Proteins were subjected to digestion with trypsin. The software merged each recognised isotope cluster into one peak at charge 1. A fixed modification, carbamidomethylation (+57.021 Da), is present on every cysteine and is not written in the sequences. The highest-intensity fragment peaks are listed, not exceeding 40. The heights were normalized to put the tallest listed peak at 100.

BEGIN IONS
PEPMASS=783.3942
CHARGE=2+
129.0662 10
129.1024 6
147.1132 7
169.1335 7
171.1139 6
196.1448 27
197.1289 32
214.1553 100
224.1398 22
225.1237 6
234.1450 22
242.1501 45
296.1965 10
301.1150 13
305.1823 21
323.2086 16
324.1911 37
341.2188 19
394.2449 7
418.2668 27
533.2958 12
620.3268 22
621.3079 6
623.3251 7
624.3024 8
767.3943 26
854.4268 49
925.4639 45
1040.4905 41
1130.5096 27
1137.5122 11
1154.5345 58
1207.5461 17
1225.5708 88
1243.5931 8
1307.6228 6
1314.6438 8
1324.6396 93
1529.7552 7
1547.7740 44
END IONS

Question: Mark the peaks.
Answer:
y1 +K: 147.1132
y2 +S: 234.1450
y3 +A: 305.1823
y4 +L: 418.2668
y5 +D: 533.2958
y6 +S: 620.3268
y7 +F: 767.3943
y8 +S: 854.4268
y9 +A: 925.4639
y10 +D: 1040.4905
y11 +N: 1154.5345
y12 +A: 1225.5708
y13 +V: 1324.6396
b2 +QI: 242.1501
b3 +V: 341.2188
y1-H2O: 129.1024
y11-NH3: 1137.5122
y13-NH3: 1307.6228
b2-H2O: 224.1398
b2-NH3: 225.1237
b3-H2O: 323.2086
b3-NH3: 324.1911
b4-H2O: 394.2449
b6-NH3: 624.3024
b11-H2O: 1130.5096
b12-H2O: 1243.5931
b13-H2O: 1314.6438
a2: 214.1553
internal VA: 171.1139
internal AND: 301.1150

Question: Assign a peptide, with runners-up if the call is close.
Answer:
1. QIVANDASFSDLASK [very strong]

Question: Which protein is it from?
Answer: Peptidyl-prolyl cis-trans isomerase (LOC113499248, A0A7E5W5F6, Trichoplusia ni), residues 89 to 103.

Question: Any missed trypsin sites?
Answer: No missed sites.